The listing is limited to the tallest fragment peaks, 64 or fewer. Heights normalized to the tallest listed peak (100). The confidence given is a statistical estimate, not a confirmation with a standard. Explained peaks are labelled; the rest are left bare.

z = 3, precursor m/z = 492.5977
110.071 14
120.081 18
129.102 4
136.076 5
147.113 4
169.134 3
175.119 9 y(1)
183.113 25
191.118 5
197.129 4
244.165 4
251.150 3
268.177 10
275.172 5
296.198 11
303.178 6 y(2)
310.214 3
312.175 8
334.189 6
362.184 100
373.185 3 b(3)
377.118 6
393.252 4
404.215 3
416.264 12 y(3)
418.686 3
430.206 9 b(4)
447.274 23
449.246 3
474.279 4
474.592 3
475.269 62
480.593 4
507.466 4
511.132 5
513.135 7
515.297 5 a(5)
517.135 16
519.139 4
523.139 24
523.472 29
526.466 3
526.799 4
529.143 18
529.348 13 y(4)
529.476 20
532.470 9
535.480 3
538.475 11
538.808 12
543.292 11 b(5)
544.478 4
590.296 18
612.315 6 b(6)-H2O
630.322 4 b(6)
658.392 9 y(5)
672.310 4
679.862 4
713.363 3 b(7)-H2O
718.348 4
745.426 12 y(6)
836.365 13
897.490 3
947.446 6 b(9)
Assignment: RTN(deam)GISTSELLQR [98%]
Calculated monoisotopic mass: 1474.7740 Da
Mass error: -1.8 ppm
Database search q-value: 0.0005
Observed mass: 1474.771 Da

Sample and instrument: The study's record names Yarrowia lipolytica and Rhodotorula toruloides. Experimental condition: strain: IFO0880; material: cells; method: label-free data-dependent acquisition, Orbitrap Fusion Lumos. Protein digestion was performed with trypsin. Fragment ions were generated by HCD.